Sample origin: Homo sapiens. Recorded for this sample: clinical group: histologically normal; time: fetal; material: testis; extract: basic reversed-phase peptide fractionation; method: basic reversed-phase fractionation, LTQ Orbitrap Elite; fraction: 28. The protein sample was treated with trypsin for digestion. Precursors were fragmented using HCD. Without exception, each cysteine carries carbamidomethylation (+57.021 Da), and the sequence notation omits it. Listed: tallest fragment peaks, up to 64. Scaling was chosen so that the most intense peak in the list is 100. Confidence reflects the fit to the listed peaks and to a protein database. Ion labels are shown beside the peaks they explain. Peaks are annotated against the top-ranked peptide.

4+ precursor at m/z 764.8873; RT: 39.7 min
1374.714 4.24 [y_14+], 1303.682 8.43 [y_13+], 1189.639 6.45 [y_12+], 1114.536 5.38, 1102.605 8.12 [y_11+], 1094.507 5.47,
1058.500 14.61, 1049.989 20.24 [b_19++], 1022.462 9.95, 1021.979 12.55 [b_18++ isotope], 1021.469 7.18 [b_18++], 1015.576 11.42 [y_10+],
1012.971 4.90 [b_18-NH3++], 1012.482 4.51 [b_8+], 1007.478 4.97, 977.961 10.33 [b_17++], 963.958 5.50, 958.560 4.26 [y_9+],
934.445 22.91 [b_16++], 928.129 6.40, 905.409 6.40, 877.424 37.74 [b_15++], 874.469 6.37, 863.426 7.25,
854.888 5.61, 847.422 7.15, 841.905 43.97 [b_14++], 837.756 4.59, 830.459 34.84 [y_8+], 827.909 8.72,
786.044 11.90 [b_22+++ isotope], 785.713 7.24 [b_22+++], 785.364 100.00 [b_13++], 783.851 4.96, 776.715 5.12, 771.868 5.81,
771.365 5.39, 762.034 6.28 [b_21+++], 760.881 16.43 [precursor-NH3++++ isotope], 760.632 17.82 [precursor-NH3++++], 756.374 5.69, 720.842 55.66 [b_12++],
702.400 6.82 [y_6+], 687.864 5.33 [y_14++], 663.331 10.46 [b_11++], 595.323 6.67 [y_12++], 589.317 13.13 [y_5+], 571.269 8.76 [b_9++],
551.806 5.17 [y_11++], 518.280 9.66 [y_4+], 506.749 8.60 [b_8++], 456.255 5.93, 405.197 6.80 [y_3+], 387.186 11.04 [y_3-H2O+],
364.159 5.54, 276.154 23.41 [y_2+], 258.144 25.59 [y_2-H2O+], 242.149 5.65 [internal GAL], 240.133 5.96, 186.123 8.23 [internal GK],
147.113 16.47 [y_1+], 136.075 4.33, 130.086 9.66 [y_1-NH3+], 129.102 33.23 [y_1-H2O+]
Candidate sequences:
  RQAQQERDELADEIANSSGKGALALEEK (0.99)
Molecular formula: C125H210N40O49 | Precursor error: +1.0 ppm | Share of listed intensity explained: 82% | Protein match: Myosin-9 (MYH9, P35579) | Protein's organism: Homo sapiens | Neutral mass: 3055.520 Da | Order not shown by the fragments: R1-D8, L10-A11